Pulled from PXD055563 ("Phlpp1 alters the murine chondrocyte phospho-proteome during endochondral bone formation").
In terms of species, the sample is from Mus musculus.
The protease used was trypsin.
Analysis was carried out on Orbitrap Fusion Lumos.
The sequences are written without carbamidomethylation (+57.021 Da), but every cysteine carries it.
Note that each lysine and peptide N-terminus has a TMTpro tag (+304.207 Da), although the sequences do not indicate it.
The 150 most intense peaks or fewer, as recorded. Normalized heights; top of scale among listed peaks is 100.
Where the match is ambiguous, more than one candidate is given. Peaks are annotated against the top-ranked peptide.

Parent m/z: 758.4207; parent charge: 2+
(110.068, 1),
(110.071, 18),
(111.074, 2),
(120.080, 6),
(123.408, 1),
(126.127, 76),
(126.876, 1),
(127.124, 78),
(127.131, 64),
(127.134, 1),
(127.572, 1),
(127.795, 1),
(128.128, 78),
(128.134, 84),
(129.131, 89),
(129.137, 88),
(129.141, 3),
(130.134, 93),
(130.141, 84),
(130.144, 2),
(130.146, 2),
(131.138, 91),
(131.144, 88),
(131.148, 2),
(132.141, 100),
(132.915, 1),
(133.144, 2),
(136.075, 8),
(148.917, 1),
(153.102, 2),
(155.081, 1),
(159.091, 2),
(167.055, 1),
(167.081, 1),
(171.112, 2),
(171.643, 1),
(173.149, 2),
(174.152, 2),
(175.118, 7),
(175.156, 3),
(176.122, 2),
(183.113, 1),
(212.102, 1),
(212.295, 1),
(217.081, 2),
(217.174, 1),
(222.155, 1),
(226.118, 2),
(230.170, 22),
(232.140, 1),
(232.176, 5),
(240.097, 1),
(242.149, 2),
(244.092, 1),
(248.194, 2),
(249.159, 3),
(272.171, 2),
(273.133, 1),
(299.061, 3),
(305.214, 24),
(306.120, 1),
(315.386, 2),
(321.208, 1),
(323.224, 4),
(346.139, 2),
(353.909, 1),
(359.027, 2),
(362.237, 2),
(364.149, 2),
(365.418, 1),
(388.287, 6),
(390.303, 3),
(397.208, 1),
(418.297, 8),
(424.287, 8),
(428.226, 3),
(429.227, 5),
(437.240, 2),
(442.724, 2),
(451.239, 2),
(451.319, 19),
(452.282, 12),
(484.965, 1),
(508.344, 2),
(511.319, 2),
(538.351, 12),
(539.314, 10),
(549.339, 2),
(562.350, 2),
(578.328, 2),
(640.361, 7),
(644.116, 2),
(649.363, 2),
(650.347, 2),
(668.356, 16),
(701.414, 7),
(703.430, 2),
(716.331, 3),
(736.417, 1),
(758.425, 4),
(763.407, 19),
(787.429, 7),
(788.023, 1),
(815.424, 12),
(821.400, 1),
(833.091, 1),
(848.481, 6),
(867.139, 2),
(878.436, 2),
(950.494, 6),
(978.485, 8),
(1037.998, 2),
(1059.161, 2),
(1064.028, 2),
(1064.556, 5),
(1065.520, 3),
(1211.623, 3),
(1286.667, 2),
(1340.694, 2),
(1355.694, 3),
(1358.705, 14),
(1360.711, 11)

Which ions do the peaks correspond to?
451.319 y1 | 538.351 y2 | 701.414 y3 | 848.481 y4 | 1064.556 y6 | 452.282 b1 | 539.314 b2 | 668.356 b3 | 815.424 b4 | 978.485 b5 | 1065.520 b6 | 650.347 b3-H2O | 424.287 a1 | 511.319 a2 | 640.361 a3 | 787.429 a4 | 950.494 a5 | 758.425 p 2+ | 346.139 internal-SEF-H2O | 364.149 internal-SEF | 120.080 imm(F) | 136.075 imm(Y) | 305.214 intact tag | 126.127 reporter ion | 127.124 reporter ion | 127.131 reporter ion | 127.134 reporter ion | 128.128 reporter ion | 128.134 reporter ion | 129.131 reporter ion | 129.137 reporter ion | 129.141 reporter ion | 130.134 reporter ion | 130.141 reporter ion | 130.144 reporter ion | 130.146 reporter ion | 131.138 reporter ion | 131.144 reporter ion | 131.148 reporter ion | 132.141 reporter ion | 133.144 reporter ion

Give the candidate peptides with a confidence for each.
1) FSEFYSK (high)

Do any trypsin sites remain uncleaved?
None present.

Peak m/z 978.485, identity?
m/z 978.485: b5, the first 5 residues (FSEFY), charge 1+.

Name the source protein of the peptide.
Ubiquitin-like domain-containing CTD phosphatase 1 (Ublcp1, Q8BGR9), residues 239 to 245.